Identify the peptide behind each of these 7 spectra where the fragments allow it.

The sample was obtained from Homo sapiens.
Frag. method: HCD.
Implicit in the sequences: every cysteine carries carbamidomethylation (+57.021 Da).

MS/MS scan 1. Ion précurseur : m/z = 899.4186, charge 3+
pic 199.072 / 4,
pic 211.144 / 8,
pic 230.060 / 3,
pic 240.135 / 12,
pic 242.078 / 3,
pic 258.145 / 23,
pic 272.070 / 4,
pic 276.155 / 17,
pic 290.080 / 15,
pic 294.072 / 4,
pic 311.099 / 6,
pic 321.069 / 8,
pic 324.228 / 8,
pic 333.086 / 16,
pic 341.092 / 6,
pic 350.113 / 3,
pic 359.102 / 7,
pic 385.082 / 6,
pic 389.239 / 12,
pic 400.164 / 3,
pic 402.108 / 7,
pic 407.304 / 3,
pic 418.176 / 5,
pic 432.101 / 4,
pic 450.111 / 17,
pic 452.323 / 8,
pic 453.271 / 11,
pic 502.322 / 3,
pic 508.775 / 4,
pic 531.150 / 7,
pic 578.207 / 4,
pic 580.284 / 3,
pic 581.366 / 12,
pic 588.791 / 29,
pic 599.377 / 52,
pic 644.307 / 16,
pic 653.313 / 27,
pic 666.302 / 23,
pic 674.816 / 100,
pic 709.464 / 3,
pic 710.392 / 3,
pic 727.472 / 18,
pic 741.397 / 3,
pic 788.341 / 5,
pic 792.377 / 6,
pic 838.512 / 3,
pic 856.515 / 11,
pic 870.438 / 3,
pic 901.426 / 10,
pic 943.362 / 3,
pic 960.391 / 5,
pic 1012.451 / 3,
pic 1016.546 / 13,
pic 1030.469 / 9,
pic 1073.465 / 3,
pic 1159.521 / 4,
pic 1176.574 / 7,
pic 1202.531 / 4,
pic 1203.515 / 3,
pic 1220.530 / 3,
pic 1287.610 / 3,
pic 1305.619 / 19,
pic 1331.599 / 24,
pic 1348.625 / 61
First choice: CENQ(deam)DSISSKLKECCEKPLLEK
Reliability: 40%
Could also be: CEN(deam)QDSISSKLKECCEKPLLEK [30%]; CENQDSISSKLKECCEKPLLEK as its M+1 isotope [20%]
Fragment annotation for the leading candidate:
mz,ion
211.14,internal-PL
258.15,y2-H2O
272.07,b2-H2O
276.16,y2
290.08,b2
321.07,internal-CC
324.23,internal-PLL
389.24,y3
400.16,internal-KEC-H2O
418.18,internal-KEC
432.10,internal-ECC-H2O
450.11,internal-ECC
452.32,internal-KPLL
453.27,internal-PLLE
502.32,y4
508.78,y8²⁺
578.21,internal-KECC
580.28,y9-NH3²⁺
581.37,y5-H2O
588.79,y9²⁺
599.38,y5
644.31,y10-H2O²⁺
653.31,y10²⁺
709.46,y6-H2O
727.47,y6
856.52,y7
1016.55,y8
1176.57,y9
1287.61,y10-H2O
1305.62,y10
1348.63,parent²⁺

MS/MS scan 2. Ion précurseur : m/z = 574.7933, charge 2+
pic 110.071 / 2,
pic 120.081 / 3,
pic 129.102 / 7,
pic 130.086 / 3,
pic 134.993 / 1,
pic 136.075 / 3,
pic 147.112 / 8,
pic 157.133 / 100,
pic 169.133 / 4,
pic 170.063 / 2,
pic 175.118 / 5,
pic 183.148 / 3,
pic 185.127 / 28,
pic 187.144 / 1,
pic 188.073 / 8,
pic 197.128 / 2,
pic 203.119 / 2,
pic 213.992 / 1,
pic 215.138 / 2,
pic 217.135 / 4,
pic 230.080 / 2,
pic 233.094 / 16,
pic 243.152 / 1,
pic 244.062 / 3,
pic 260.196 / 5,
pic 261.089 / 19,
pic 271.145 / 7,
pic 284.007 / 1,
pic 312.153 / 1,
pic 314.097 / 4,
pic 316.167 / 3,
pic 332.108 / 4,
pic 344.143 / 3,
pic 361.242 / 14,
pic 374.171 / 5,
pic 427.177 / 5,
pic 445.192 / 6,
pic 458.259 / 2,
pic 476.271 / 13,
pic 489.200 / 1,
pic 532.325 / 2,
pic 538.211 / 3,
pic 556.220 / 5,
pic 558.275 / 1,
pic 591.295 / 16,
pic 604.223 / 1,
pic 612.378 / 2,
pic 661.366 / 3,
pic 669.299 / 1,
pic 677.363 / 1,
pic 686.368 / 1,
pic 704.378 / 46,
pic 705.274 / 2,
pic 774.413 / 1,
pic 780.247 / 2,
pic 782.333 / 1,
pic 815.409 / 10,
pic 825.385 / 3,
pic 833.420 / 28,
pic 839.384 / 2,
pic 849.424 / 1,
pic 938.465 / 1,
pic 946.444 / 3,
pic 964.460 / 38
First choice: AIMELDDTLK
Reliability: 99%
Monoisotopic mass: 1147.5795 Da
Residues the ladder does not order: A1-I2
Fragment annotation:
mz,ion
129.10,y1-H2O
130.09,y1-NH3
147.11,y1
157.13,a2
185.13,b2
187.14,internal-TL-CO
197.13,internal-TL-H2O
215.14,internal-TL
233.09,internal-ME-CO
260.20,y2
261.09,internal-ME
314.10,internal-DDT-H2O
316.17,b3
332.11,internal-DDT
344.14,internal-LDD
361.24,y3
374.17,internal-IME
445.19,internal-LDDT
458.26,y4-H2O
476.27,y4
489.20,internal-MELD
591.30,y5
686.37,y6-H2O
704.38,y6
815.41,y7-H2O
833.42,y7
946.44,y8-H2O
964.46,y8

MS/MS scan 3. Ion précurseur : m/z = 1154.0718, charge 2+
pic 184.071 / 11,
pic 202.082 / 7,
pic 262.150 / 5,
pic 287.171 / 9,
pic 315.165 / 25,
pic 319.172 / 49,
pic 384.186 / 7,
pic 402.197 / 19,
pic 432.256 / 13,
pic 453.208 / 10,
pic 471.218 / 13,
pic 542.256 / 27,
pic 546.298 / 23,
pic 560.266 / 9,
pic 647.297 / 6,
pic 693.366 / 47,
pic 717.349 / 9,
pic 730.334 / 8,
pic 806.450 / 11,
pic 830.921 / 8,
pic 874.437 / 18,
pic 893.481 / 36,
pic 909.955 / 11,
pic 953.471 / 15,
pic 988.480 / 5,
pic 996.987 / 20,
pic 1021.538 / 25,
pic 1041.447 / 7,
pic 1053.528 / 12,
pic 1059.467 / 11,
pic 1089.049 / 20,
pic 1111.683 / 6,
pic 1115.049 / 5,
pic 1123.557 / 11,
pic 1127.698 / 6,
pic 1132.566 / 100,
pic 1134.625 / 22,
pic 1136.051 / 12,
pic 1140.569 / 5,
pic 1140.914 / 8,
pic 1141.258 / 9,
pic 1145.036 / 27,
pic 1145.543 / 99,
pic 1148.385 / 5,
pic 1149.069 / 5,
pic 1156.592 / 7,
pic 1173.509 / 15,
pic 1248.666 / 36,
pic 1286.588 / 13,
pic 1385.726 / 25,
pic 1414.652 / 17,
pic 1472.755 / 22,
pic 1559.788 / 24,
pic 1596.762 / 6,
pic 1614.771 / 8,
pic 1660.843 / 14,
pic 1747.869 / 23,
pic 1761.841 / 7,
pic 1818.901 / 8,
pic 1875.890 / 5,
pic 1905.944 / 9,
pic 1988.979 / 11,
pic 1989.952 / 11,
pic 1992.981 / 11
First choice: (carb)-SALSSASTSSHNLQSIFNIGSR
Reliability: 99%
Monoisotopic mass: 2306.1251 Da
Residues the ladder does not order: S21-R22
Fragment annotation:
mz,ion
184.07,b2-H2O
202.08,b2
262.15,y2
287.17,a3
315.17,b3
319.17,y3
384.19,b4-H2O
402.20,b4
432.26,y4
471.22,b5-H2O
542.26,b6-H2O
546.30,y5
560.27,b6
647.30,b7
693.37,y6
730.33,b8-H2O
806.45,y7
830.92,y15²⁺
874.44,y16²⁺
893.48,y8
909.96,y17²⁺
953.47,y18²⁺
988.48,y19-NH3²⁺
996.99,y19²⁺
1021.54,y9
1053.53,y20²⁺
1059.47,b11
1089.05,y21²⁺
1134.63,y10
1145.54,parent-NH3²⁺
1173.51,b12
1248.67,y11
1286.59,b13
1385.73,y12
1414.65,b14
1472.76,y13
1559.79,y14
1596.76,b16-H2O
1614.77,b16
1660.84,y15
1747.87,y16
1761.84,b17
1818.90,y17
1875.89,b18
1905.94,y18
1992.98,y19

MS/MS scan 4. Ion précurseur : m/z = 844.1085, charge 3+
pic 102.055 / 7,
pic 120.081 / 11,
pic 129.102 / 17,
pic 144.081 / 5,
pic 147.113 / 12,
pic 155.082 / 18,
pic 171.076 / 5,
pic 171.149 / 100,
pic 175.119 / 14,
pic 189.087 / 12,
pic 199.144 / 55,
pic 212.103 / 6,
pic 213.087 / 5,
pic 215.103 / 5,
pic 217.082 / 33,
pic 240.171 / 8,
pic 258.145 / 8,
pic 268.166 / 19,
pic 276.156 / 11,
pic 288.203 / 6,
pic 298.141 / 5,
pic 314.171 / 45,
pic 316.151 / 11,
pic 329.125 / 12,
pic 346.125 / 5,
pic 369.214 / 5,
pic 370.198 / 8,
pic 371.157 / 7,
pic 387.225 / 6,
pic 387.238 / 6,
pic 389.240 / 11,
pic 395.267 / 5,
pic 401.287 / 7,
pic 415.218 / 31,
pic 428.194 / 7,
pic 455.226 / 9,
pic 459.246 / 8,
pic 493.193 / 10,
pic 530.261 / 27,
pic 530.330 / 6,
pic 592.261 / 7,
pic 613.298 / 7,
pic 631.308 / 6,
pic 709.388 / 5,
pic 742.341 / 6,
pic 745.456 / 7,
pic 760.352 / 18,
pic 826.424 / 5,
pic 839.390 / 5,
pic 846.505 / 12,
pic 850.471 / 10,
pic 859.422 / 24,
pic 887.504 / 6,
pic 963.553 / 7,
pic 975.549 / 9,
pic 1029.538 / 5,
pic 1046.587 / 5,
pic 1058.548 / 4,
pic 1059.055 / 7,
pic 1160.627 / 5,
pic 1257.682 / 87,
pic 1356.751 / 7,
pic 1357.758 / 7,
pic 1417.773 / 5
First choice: VVDTPGIFDTEVPNAETSKEIIR
Reliability: 99%
Monoisotopic mass: 2529.2962 Da
Residues the ladder does not order: P5-E11, S18-K19
Fragment annotation:
mz,ion
102.06,imm E
120.08,imm F
155.08,internal-PG
171.08,internal-TS-H2O
171.15,a2
175.12,y1
189.09,internal-TS
199.14,b2
212.10,internal-PN
215.10,internal-VD
217.08,internal-DT
258.15,internal-KE
268.17,internal-PGI
288.20,y2
298.14,internal-VDT-H2O
314.17,b3
316.15,internal-VDT
346.13,internal-DTE
369.21,internal-TPGI
371.16,internal-DTPG
387.23,a4
401.29,y3
415.22,b4
493.19,internal-FDTE
530.26,internal-PGIFD
530.33,y4
631.31,internal-PGIFDT
745.46,y6
846.51,y7
975.55,y8
1046.59,y9
1058.55,y19²⁺
1059.06,y19²⁺+i
1160.63,y10
1257.68,y11
1356.75,y12
1357.76,y12+i

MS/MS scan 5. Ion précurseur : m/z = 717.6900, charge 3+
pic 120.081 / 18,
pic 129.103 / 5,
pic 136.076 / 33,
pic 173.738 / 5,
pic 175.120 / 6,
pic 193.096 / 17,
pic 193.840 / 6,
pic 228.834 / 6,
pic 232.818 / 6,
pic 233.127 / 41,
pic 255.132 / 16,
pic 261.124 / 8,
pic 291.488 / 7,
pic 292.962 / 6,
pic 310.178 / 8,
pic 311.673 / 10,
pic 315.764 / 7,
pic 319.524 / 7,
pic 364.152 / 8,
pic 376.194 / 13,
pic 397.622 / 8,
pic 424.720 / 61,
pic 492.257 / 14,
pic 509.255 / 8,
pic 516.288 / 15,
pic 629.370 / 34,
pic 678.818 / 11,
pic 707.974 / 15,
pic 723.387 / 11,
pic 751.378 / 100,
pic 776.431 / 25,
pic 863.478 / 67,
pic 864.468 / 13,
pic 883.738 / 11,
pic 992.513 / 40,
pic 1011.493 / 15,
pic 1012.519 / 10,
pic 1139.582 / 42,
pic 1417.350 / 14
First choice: RTHNLEPYFESFINNLR as its M+1 isotope
Reliability: 90%
Monoisotopic mass: 2149.0705 Da
Residues the ladder does not order: R1-N4, N14-L16
Fragment annotation:
mz,ion
120.08,imm F
136.08,imm Y
175.12,y1
233.13,internal-PY-CO
255.13,b4²⁺
261.12,internal-PY
311.67,b5²⁺
364.15,internal-FES
376.19,b6²⁺
424.72,b7²⁺
509.26,b4
516.29,y4
629.37,y5
678.82,b11-H2O²⁺
723.39,a6
751.38,b6
776.43,y6
863.48,y7
992.51,y8
1011.49,b8
1139.58,y9

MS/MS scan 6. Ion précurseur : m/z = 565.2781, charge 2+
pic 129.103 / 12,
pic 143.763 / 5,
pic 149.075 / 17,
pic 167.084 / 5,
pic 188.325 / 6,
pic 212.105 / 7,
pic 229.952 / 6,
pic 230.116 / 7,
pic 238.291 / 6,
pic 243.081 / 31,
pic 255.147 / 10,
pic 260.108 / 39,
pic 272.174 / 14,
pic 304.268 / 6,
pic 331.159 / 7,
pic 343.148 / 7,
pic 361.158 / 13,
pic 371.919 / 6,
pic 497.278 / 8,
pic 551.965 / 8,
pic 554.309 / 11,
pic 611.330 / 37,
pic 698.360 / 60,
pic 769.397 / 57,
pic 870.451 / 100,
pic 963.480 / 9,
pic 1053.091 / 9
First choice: MQTASGGPQPR
Reliability: 99%
Monoisotopic mass: 1128.5346 Da
Residues the ladder does not order: M1-Q2, P8-Q9, P10-R11
Fragment annotation:
mz,ion
212.11,internal-GGP
230.12,internal-QT
243.08,b2-NH3
255.15,y2-NH3
260.11,b2
272.17,y2
343.15,b3-H2O
361.16,b3
497.28,y4
554.31,y5
611.33,y6
698.36,y7
769.40,y8
870.45,y9

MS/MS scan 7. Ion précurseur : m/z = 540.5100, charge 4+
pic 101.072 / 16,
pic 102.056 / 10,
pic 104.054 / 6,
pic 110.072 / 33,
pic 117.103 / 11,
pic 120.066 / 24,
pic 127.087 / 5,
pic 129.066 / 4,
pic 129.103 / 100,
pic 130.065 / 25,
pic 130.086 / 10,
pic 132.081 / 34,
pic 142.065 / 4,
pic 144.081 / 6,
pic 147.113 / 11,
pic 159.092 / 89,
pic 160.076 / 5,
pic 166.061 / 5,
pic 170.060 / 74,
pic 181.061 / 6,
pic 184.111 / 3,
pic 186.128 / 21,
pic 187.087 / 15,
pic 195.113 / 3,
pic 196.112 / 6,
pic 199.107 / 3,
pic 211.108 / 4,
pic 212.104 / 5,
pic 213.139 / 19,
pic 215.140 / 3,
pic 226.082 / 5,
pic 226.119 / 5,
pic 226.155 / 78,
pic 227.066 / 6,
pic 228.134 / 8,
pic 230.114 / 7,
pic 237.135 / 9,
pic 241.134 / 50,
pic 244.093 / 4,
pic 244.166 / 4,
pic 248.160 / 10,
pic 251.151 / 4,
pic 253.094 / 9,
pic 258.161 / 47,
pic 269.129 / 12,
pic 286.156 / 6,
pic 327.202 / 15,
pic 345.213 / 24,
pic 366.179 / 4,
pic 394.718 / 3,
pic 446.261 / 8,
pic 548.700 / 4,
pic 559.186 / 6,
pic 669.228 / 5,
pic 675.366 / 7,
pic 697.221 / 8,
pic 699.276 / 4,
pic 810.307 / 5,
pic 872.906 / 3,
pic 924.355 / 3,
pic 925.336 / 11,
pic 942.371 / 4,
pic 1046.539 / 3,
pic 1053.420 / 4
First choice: WVQDSMDHLDKQTQTPKT as its M+1 isotope
Reliability: 85%
Could also be: WVQ(deam)DSMDHLDKQTQTPKT [5%]
The 1 Da shift has two readings: isotope or deamidation.
Monoisotopic mass: 2157.0161 Da
Residues the ladder does not order: W1-V2, D4-L9, D10-Q12, T13-Q14
Fragment annotation for the leading candidate:
mz,ion
101.07,imm Q
102.06,y1-H2O
104.05,imm M
110.07,imm H
120.07,y1
159.09,imm W
248.16,y2
258.16,a2
286.16,b2
327.20,y3-H2O
345.21,y3
366.18,internal-DHL
446.26,y4
675.37,y6
872.91,y15²⁺
1046.54,y9